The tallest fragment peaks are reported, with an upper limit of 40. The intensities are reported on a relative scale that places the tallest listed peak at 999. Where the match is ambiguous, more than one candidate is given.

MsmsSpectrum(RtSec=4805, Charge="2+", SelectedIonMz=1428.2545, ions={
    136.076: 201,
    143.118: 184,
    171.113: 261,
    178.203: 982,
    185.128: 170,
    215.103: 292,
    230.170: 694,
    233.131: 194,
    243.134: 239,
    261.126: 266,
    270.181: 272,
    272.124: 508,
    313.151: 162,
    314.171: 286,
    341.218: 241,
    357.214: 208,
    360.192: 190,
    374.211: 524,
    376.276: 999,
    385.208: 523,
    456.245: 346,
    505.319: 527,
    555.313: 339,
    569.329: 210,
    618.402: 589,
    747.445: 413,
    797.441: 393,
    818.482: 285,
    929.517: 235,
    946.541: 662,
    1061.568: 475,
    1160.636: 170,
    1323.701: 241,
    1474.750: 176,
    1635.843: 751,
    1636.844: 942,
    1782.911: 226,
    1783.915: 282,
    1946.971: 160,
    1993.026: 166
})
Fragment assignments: y1 376.28 | y2 505.32 | y3 618.40 | y4 747.45 | y5 818.48 | y6 946.54 | y7 1061.57 | y8 1160.64 | y9 1323.70 | y12 1635.84 | y13 1782.91 | b2 215.10 | b3 272.12 | b4 385.21 | b6 555.31 | b8 797.44 | y6-NH3 929.52 | a4 357.21 | int. GI-CO 143.12 | int. GI 171.11 | int. AL 185.13 | int. LE 243.13 | int. VGI 270.18 | int. PSQ 313.15 | int. ALE 314.17 | int. GIVA 341.22 | immonium Y 136.08 | cleaved tag 230.17 | y12 iso1 1636.84 | y13 iso1 1783.92
Plausible peptides: {"DVGIVALEIYFPSQYVDQAELEK(+229.16)": "98%"}
PTMs: a TMT 6/10/11-plex tag on K23; Chemical formula: C129[13C]4H204N27[15N]O41; Precursor mass error: +3.5 ppm; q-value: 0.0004; Source protein: Hydroxymethylglutaryl-CoA synthase, cytoplasmic (Hmgcs1, Q8JZK9); Location: 16-38; Protein's organism: Mus musculus; Precursor neutral mass: 2854.494 Da

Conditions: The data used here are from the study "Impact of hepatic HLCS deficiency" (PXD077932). Sample species: Mus musculus. Recorded for this sample: run type: fraction series; material: liver; genotype: Hlcs floxed; time: 24 h fasted; tmt mix: eGFP-injected control and iCre-injected Hlcs liver knockout; fraction: 13. Cleaved with trypsin. Spectra were recorded on Orbitrap Fusion Lumos using HCD fragmentation.